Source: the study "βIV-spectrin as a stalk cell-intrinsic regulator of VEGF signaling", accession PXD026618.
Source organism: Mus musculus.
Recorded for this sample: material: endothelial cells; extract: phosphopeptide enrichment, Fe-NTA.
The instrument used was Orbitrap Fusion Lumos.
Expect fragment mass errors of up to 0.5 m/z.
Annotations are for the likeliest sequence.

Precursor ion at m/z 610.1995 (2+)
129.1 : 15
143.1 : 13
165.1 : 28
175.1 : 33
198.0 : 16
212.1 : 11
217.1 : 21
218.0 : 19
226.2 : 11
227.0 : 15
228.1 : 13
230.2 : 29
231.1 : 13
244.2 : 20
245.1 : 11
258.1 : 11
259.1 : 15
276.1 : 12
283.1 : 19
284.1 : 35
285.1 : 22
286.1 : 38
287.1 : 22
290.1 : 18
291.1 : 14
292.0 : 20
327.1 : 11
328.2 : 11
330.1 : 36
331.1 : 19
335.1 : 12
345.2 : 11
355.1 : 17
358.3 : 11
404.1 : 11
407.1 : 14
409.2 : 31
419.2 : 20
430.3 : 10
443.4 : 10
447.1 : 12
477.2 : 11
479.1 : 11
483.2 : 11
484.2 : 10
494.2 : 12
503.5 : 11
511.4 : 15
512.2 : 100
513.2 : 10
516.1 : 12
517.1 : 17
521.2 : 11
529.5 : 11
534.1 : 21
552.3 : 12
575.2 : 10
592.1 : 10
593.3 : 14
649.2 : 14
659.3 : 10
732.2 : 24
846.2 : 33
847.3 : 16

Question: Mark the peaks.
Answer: y1 at 175.1, y2 at 290.1, y3 at 419.2, y4 at 534.1, y5 at 649.2, b2 at 276.1, y6-H3PO4 at 732.2, y7-H3PO4 at 846.2, b2-H2O at 258.1, b2-NH3 at 259.1, y7-H3PO4 M+1 at 847.3

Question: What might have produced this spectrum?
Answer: M[+15.9949]QNT[+79.9663]DDEDR 99%